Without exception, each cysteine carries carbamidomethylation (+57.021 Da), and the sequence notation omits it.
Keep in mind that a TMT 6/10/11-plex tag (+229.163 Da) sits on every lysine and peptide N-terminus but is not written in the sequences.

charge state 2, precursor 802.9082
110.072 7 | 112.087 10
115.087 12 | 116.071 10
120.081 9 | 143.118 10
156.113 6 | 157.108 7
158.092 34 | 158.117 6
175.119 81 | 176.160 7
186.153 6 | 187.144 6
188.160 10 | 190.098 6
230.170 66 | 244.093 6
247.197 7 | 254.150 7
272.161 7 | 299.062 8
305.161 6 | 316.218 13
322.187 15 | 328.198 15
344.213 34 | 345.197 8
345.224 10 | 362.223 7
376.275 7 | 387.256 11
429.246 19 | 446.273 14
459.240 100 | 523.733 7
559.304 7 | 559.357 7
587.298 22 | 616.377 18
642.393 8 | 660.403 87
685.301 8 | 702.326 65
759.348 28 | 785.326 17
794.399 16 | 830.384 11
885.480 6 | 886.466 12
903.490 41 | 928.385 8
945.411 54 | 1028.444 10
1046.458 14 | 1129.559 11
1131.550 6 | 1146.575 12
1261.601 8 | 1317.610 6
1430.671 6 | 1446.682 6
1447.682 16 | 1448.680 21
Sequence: NDQDQDTITGLR
How sure: 0.99
Formula: C62[13C]4H110N19[15N]O26
Cleavages seen: 11 of 11
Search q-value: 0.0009
Order not fixed by the main ion series: none
What each peak is:
* 112.087 = immonium R-NH3
* 157.108 = y1-H2O
* 158.092 = y1-NH3
* 175.119 = y1
* 230.170 = tag ion
* 244.093 = int DQ
* 254.150 = int ITG-H2O
* 272.161 = int ITG
* 316.218 = a1
* 328.198 = y3-NH3
* 344.213 = b1
* 345.224 = y3
* 429.246 = y4-NH3
* 446.273 = y4
* 459.240 = b2
* 559.304 = a3
* 559.357 = y5
* 587.298 = b3
* 642.393 = y6-H2O
* 660.403 = y6
* 685.301 = b4-NH3
* 702.326 = b4
* 794.399 = precursor-NH3++
* 830.384 = b5
* 885.480 = y8-H2O
* 886.466 = y8-NH3
* 903.490 = y8
* 928.385 = b6-NH3
* 945.411 = b6
* 1028.444 = b7-H2O
* 1046.458 = b7
* 1146.575 = y10
* 1261.601 = y11
* 1317.610 = b10

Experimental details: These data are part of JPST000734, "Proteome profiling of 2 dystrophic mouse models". Origin (species): Mus musculus. The sample: strain: C57BL/6 background; material: tibialis anterior muscle; health: mixed: healthy and Duchenne muscular dystrophy models; time: 16 weeks of age; multiplexed genotypes: wild type, mdx, mdx52 (3 mice each); fraction: IEF fraction 07. The proteins were cleaved with trypsin. Note that the data were acquired on Q Exactive with HCD fragmentation.